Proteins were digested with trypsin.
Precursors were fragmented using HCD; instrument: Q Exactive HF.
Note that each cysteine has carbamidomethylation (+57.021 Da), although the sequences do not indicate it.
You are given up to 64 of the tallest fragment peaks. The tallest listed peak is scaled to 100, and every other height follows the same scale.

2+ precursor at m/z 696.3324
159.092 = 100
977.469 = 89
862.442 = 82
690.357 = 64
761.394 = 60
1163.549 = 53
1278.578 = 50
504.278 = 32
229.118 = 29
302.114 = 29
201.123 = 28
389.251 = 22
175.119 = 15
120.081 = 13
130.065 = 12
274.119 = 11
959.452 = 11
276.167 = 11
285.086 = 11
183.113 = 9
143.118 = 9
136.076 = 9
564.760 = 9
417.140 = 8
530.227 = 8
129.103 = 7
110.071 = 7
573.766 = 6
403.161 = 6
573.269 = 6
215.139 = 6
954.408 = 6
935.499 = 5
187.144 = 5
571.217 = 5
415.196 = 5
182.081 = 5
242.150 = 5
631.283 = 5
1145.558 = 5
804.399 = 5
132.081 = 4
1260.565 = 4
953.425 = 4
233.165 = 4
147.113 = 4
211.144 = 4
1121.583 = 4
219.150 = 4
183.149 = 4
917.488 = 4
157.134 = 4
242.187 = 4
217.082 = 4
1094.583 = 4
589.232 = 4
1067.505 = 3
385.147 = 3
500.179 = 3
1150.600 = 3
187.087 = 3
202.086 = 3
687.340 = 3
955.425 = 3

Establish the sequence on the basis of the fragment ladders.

Converting the precursor at m/z 696.3324 (2+) to neutral mass gives 1390.650 Da.

Starting from water plus a proton (19.018), the y series reads from the C-terminus:
y1 175.119: +156.101 = R
y2 276.167: +101.048 = T
y3 389.251: +113.084 = L/I
y4 504.278: +115.027 = D
y5 690.357: +186.079 = W
y6 761.394: +71.037 = A
y7 862.442: +101.048 = T
y8 977.469: +115.027 = D
y9 1163.549: +186.080 = W
y10 1278.578: +115.029 = D
Mass difference, last y ion to MH+: 113.08 = L/I

b ladder, read from the N-terminal end, beginning with a proton (1.007):
b2 229.118: +228.111 = possibly D + L/I, or E + V, or M + P
b3 415.196: +186.078 = W
b4 530.227: +115.031 = D

The matching peptide is IDWDTAWDLTR; 1390.652 Da is its calculated mass. The ladders do not distinguish L from I.

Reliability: 99%
Fragment annotation: immonium W = 159.092, y1 = 175.119, internal-LT-CO = 187.144, a2 = 201.123, internal-LT = 215.139, internal-DT = 217.082, b2 = 229.118, internal-DW-CO = 274.119, y2 = 276.167, internal-DW = 302.114, y3 = 389.251, internal-WDT = 403.161, b3 = 415.196, internal-DWD = 417.140, y4 = 504.278, b4 = 530.227, y9-H2O 2+ = 573.269, y9-NH3 2+ = 573.766, y5 = 690.357, y6 = 761.394, y7 = 862.442, y8-H2O = 959.452, y8 = 977.469, y9 = 1163.549, y10-H2O = 1260.565, y10 = 1278.578